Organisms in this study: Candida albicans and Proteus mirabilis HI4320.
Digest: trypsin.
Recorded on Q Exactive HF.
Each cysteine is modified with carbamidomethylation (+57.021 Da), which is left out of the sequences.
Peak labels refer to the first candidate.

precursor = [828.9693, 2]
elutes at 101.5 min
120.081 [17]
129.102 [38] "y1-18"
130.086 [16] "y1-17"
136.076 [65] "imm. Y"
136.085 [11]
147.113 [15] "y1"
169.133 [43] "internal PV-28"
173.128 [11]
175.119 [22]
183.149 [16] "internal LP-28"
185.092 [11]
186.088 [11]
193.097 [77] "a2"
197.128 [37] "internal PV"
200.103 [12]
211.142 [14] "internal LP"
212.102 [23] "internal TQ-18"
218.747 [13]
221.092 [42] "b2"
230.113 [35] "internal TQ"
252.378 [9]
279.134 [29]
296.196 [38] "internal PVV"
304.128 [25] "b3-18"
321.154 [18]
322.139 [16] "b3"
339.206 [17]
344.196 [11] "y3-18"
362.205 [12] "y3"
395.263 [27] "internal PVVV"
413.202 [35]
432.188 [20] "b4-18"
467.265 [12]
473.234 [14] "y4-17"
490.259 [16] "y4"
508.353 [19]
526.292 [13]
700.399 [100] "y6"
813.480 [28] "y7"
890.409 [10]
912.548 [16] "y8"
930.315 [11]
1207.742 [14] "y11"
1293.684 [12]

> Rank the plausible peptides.
1. GYTQPVVVLPIQQSK (99%)